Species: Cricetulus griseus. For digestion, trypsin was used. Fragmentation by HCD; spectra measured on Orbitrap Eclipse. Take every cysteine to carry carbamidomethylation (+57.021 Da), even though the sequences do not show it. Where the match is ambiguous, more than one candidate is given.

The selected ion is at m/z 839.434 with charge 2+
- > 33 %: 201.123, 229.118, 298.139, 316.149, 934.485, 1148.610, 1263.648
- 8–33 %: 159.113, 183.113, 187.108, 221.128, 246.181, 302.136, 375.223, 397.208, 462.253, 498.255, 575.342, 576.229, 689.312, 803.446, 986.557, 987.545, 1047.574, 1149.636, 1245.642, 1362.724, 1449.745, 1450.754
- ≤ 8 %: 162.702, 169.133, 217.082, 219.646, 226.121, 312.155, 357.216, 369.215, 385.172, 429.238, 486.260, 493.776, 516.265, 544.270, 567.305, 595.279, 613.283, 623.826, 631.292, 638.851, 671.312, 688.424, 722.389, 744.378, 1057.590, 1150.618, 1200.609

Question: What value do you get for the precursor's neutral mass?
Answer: A neutral mass of 1676.853 Da follows from (m/z − 1.00728) × 2.

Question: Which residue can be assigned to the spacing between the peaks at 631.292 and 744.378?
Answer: Peak-to-peak difference 113.086; matches leucine or isoleucine (L/I), residue mass 113.084.

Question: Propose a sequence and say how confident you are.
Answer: DLSVDTLMDILSEVK
P(correct): 0.99

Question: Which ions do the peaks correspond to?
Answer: {"201.123": "a2", "298.139": "b3-18", "1263.648": "y11", "229.118": "b2", "934.485": "y8", "316.149": "b3", "1148.610": "y10", "462.253": "y4", "1047.574": "y9", "803.446": "y7", "159.113": "internal SV-28", "397.208": "b4-18", "1450.754": "y13 13C", "1449.745": "y13", "1362.724": "y12", "302.136": "internal SVD", "187.108": "internal SV", "575.342": "y5", "246.181": "y2", "1245.642": "y11-18", "375.223": "y3", "688.424": "y6", "631.292": "b6", "613.283": "b6-18", "357.216": "y3-18", "744.378": "b7", "217.082": "internal DT"}

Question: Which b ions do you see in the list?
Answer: b2, b3, b6 and b7.

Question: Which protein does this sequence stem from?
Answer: Ubiquitin-like modifier-activating enzyme 6 (Uba6, A0A8C2LMY7), residues 777 to 791 (not unique: other genes encoding it, 1).

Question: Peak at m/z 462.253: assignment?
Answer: That's y4 at m/z 462.253, in other words the last 4 residues (SEVK), charge 1+.